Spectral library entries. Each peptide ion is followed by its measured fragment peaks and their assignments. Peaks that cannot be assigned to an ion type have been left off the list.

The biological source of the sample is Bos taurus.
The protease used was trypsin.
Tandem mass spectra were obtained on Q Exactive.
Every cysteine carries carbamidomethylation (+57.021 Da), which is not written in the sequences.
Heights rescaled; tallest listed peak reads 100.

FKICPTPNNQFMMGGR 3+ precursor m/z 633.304
101.072 68 imm(Q)
120.082 100 imm(F)
175.120 23 y(1)
276.172 36 b(2)
289.163 37 y(3)
420.204 63 y(4)
549.287 20 b(4)
551.245 99 y(5)
698.314 83 y(6)
747.389 21 b(6)
Assignment confidence: secure

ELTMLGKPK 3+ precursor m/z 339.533
102.056 11 a(1)
104.054 22 imm(M)
129.103 100 y(1)-H2O
130.087 10 y(1)-NH3
147.113 23 y(1)
215.140 16 a(2)
225.124 8 b(2)-H2O
226.156 10 y(2)-H2O
244.167 51 y(2)
326.172 15 b(3)-H2O
429.284 47 y(4)
542.368 73 y(5)
673.409 10 y(6)
Assignment confidence: secure

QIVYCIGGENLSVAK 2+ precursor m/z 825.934
129.103 22 y(1)-H2O
130.087 11 y(1)-NH3
136.076 40 imm(Y)
147.114 23 y(1)
214.156 98 a(2)
218.151 21 y(2)
224.141 15 b(2)-H2O
242.151 77 b(2)
317.220 9 y(3)
323.209 25 b(3)-H2O
324.103 16 int. YC
324.193 21 b(3)-NH3
341.220 38 b(3)
404.252 16 y(4)
423.172 12 int. VYC
487.258 13 b(4)-NH3
504.284 12 b(4)
631.379 10 y(6)
816.928 31 p-H2O²⁺
874.466 100 y(9)
987.551 45 y(10)
1147.582 44 y(11)
1310.646 64 y(12)
1409.714 47 y(13)
Assignment confidence: secure